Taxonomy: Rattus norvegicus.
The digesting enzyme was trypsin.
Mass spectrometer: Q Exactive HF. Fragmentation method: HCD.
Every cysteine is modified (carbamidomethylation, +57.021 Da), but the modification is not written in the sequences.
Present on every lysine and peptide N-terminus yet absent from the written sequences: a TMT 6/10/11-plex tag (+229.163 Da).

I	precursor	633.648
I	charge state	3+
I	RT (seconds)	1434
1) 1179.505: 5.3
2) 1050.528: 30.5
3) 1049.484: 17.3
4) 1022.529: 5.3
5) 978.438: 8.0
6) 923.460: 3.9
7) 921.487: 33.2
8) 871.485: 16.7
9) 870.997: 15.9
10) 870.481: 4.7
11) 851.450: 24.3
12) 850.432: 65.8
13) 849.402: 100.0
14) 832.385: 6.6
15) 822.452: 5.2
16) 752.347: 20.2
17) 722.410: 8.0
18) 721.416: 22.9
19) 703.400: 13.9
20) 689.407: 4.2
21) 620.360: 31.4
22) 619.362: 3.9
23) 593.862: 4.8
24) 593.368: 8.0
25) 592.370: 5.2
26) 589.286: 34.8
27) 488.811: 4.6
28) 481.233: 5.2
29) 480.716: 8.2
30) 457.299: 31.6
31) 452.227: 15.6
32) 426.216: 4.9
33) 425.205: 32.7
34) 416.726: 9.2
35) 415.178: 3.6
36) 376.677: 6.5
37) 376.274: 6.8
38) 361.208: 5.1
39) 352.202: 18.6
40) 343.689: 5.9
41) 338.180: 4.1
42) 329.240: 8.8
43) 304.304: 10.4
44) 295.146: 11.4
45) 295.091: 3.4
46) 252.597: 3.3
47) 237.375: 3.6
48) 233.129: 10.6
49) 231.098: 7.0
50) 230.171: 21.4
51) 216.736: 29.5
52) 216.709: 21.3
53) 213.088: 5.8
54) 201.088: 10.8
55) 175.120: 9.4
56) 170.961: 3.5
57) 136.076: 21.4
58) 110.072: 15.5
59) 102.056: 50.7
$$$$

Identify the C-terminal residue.
R (arginine).

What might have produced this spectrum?
VQYTEAEPYHNYR
Conf.: 99%

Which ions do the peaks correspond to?
102.056 [E immonium]; 110.072 [H immonium]; 136.076 [Y immonium]; 175.120 [y(1)]; 201.088 [internal EA]; 213.088 [internal TE-H2O]; 230.171 [intact tag]; 231.098 [internal TE]; 295.146 [y(4)^2+]; 329.240 [b(1)]; 338.180 [y(2)]; 376.677 [y(5)^2+]; 425.205 [y(6)^2+]; 452.227 [y(3)]; 457.299 [b(2)]; 480.716 [y(7)-H2O^2+]; 589.286 [y(4)]; 592.370 [a(3)]; 620.360 [b(3)]; 703.400 [b(4)-H2O]; 721.416 [b(4)]; 752.347 [y(5)]; 832.385 [y(6)-NH3]; 849.402 [y(6)]; 921.487 [b(6)]; 978.438 [y(7)]; 1049.484 [y(8)]; 1050.528 [b(7)]

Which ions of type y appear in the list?
y1, y2, y3, y4, y5, y6, y7 and y8.

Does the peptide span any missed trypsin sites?
Count: 0.

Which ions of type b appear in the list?
b1, b2, b3, b4, b6 and b7.

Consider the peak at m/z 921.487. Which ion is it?
For m/z 921.487, the assignment is b(6): the first 6 residues (VQYTEA), charge 1+.